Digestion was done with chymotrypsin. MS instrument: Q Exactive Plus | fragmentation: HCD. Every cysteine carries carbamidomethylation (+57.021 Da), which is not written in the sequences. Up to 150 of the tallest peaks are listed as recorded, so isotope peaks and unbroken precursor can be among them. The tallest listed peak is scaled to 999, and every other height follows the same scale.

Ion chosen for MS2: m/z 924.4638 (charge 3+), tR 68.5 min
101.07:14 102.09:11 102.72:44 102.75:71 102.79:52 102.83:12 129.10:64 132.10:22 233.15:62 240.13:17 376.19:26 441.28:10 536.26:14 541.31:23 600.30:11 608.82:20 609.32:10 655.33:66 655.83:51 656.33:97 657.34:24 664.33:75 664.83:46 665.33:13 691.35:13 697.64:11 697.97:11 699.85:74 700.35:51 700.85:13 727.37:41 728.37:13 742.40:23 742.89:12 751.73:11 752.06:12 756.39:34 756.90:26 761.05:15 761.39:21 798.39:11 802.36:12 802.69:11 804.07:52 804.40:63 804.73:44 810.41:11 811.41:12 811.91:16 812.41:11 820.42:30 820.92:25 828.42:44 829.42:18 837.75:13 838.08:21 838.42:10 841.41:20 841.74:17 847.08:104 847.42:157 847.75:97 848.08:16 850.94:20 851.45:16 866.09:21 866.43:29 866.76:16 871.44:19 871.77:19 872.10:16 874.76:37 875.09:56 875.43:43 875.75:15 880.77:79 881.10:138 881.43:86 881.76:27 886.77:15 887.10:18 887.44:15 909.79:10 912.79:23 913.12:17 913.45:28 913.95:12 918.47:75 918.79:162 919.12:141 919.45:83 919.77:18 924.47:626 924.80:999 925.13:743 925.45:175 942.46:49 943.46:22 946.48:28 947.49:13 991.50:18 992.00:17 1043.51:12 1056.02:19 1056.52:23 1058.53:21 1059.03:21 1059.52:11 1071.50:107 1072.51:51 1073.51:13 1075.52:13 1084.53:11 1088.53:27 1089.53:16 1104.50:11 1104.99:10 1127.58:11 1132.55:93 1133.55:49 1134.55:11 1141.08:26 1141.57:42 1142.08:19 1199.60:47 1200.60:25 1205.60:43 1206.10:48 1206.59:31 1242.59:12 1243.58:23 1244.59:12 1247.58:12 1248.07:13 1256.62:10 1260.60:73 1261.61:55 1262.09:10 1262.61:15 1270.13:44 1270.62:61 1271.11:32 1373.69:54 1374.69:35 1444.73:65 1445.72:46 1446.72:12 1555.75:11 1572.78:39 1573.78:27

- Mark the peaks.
  132.10 y1 +L | 233.15 y2 +T | 946.48 y8 | 1075.52 y9 +E | 1132.55 y10 +G | 1260.60 y11 +Q | 1373.69 y12 +L | 1444.73 y13 +A | 1572.78 y14 +Q | 850.94 y15²⁺ +K | 1058.53 y19²⁺ | 541.31 b5 | 656.33 b6 +D | 727.37 b7 +A | 828.42 b8 +T | 942.46 b9 +N | 1071.50 b10 +E | 536.26 b10²⁺ | 1199.60 b11 +K | 600.30 b11²⁺ | 664.33 b12²⁺ +Q | 699.85 b13²⁺ +A | 756.39 b14²⁺ +L | 820.42 b15²⁺ +Q | 991.50 b18²⁺ +GER | 1056.02 b19²⁺ +E | 1084.53 b20²⁺ +G | 1141.08 b21²⁺ +L | 1205.60 b22²⁺ +E | 1270.13 b23²⁺ +E | 1242.59 y11-H2O | 1243.58 y11-NH3 | 1555.75 y14-NH3 | 810.41 b8-H2O | 655.33 b12-H2O²⁺ | 811.41 b15-H2O²⁺ | 811.91 b15-NH3²⁺ | 1043.51 a10 | 918.47 precursor-H2O³⁺ | 918.79 precursor-NH3³⁺ | 924.47 precursor³⁺ | 441.28 int. KQAL | 655.83 b12-H2O²⁺+i | 657.34 b6+i | 664.83 b12²⁺+i | 665.33 b12²⁺+2i | 700.35 b13²⁺+i | 700.85 b13²⁺+2i | 728.37 b7+i | 756.90 b14²⁺+i | 812.41 b15-NH3²⁺+i | 820.92 b15²⁺+i | 829.42 b8+i | 851.45 y15²⁺+i | 919.12 precursor-NH3³⁺+i | 919.45 precursor-NH3³⁺+2i | 924.80 precursor³⁺+i | 925.13 precursor³⁺+2i | 943.46 b9+i | 947.49 y8+i | 992.00 b18²⁺+i | 1056.52 b19²⁺+i | 1059.03 y19²⁺+i | 1059.52 y19²⁺+2i | 1072.51 b10+i | 1073.51 b10+2i | 1133.55 y10+i | 1134.55 y10+2i | 1141.57 b21²⁺+i | 1142.08 b21²⁺+2i | 1200.60 b11+i | 1206.10 b22²⁺+i | 1206.59 b22²⁺+2i | 1244.59 y11-NH3+i | 1261.61 y11+i | 1262.61 y11+2i | 1270.62 b23²⁺+i | 1271.11 b23²⁺+2i | 1374.69 y12+i | 1445.72 y13+i | 1446.72 y13+2i | 1573.78 y14+i

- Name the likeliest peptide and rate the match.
  RLAAEDATNEKQALQGEREGLEETL
Chance of being right: 99%

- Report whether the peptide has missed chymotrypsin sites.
  Cleavage was missed after L2, L14 and L21, for a total of 3.

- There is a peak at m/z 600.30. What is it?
  m/z 600.30 = b11²⁺; the first 11 residues (RLAAEDATNEK), charge 2+.

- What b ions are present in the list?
  b5, b6, b7, b8, b9, b10, b11, b12, b13, b14, b15, b18, b19, b20, b21, b22 and b23.

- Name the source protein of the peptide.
  Neurofilament light polypeptide (NEFL, P07196), residues 147 to 171.